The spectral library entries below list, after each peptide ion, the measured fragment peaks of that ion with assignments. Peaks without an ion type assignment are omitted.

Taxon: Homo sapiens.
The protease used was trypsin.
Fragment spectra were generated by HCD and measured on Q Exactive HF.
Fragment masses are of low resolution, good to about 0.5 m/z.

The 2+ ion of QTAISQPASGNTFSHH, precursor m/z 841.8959
MZ:156.1; i:5966; ann:y1
MZ:212.2; i:4672; ann:b2-H2O
MZ:230.2; i:6220; ann:b2
MZ:275.2; i:3662; ann:y2-H2O
MZ:283.1; i:7011; ann:b3-H2O
MZ:293.3; i:1671; ann:y2
MZ:301.2; i:4123; ann:b3
MZ:380.3; i:2098; ann:y3
MZ:396.3; i:1422; ann:b4-H2O
MZ:501.4; i:1242; ann:b5
MZ:527.3; i:1507; ann:y4
MZ:611.4; i:1410; ann:b6-H2O
MZ:628.4; i:1327; ann:y5
MZ:629.4; i:1321; ann:b6
MZ:799.4; i:1417; ann:y7
MZ:886.4; i:2512; ann:y8
MZ:1054.5; i:9999; ann:y10
MZ:1165.5; i:1466; ann:y11-NH3
MZ:1269.7; i:1676; ann:y12
Probability correct: 0.99